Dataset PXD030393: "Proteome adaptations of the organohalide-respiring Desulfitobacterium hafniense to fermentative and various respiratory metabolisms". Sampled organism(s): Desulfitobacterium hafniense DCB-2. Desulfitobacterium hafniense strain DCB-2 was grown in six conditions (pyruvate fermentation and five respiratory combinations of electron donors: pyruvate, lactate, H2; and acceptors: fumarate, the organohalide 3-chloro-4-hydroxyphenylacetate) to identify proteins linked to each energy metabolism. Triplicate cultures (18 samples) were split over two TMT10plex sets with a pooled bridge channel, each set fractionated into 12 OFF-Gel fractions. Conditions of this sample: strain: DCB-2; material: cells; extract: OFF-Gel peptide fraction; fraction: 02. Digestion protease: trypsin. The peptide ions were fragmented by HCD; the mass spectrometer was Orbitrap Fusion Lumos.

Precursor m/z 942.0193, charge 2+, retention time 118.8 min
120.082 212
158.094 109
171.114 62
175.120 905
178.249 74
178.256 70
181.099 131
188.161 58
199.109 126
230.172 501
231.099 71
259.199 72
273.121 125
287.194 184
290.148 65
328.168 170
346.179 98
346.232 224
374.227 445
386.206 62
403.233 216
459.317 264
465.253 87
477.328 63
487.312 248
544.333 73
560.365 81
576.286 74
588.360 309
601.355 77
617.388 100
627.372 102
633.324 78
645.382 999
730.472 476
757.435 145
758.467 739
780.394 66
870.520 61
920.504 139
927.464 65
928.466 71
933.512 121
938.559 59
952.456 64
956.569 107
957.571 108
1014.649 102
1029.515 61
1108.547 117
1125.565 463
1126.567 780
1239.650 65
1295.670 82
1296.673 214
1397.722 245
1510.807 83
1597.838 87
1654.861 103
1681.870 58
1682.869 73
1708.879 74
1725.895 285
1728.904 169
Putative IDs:
  [TMT6plex]-GSLTGIPTFFTELDR	99%
Mods: a TMT 6/10/11-plex tag on the N-terminus | Calculated monoisotopic mass: 1882.0039 Da | Error: +10.7 ppm | Bond coverage: 12 of 14 | Protein's organism: Desulfitobacterium hafniense | Observed mass: 1882.024 Da | Order not fixed by the main ion series: P7-T8, T11-E12
What each peak is: {"b5": 645.382, "y1": 175.120, "b6": 758.467, "intact tag": 230.172, "a6": 730.472, "y9": 1125.565, "b2": 374.227, "b4": 588.360, "a3": 459.317, "b3": 487.312, "a2": 346.232, "y3": 403.233, "F immonium": 120.082, "b1": 287.194, "PTF-H2O internal": 328.168, "PT-H2O internal": 181.099, "PT internal": 199.109, "y2-NH3": 273.121, "p-NH3(2+)": 933.512, "y9-NH3": 1108.547, "y1-NH3": 158.094, "b8 13C": 957.571, "b8": 956.569, "b5-H2O": 627.372, "a5": 617.388, "PTF internal": 346.179, "y11": 1295.670, "a4": 560.365, "y5": 633.324, "a1": 259.199, "TE internal": 231.099, "y7 13C": 928.466, "y6": 780.394, "y7": 927.464, "y2": 290.148, "GI internal": 171.114, "y3-NH3": 386.206, "b8-H2O": 938.559}